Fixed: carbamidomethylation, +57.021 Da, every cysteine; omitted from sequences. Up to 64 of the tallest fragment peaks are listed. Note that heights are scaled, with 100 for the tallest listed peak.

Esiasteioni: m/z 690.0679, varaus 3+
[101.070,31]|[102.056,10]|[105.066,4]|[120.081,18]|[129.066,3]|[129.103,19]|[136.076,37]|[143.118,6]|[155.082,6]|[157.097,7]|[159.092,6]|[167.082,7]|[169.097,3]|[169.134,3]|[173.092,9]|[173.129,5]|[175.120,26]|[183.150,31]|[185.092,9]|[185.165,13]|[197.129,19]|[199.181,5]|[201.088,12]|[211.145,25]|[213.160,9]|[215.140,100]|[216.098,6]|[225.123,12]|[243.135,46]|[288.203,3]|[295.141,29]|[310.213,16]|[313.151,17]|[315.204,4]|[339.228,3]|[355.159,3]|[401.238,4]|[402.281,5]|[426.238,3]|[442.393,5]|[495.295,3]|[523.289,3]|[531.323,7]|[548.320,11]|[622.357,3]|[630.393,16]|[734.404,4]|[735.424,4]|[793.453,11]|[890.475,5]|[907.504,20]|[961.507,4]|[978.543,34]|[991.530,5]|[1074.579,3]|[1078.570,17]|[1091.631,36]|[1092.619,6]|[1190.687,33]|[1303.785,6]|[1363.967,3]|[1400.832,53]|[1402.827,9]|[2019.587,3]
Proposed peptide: ELLPSQPIVLANYVEVKR
ID confidence: 0.99
Formula: C95H158N24O27; Calculated monoisotopic mass: 2067.1728 Da; Backbone bonds with an ion: 12 of 17; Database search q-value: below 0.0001; Precursor neutral mass: 2067.182 Da; Residues whose order the peaks leave open: E1-L2, L3-Q6, V16-K17
Marked peaks: 101.070: Q immonium, 102.056: a1, 136.076: Y immonium, 157.097: PS-CO internal, 167.082: PS-H2O internal, 175.120: y1, 183.150: LP-CO internal, 185.092: PS internal, 185.165: IV-CO internal, 211.145: LP internal, 213.160: IV internal, 215.140: a2, 216.098: SQ internal, 225.123: b2-H2O, 243.135: b2, 295.141: PSQ-H2O internal, 310.213: PIV internal, 313.151: PSQ internal, 402.281: y3, 426.238: LPSQ internal, 523.289: PSQPI internal, 531.323: y4, 622.357: PSQPIV internal, 630.393: y5, 793.453: y6, 890.475: y7-NH3, 907.504: y7, 961.507: y8-NH3, 978.543: y8, 1074.579: y9-NH3, 1091.631: y9, 1190.687: y10, 1303.785: y11, 1400.832: y12

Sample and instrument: Recorded for this sample: material: cell pellet. Proteins were proteolysed with trypsin. Instrument = Q Exactive.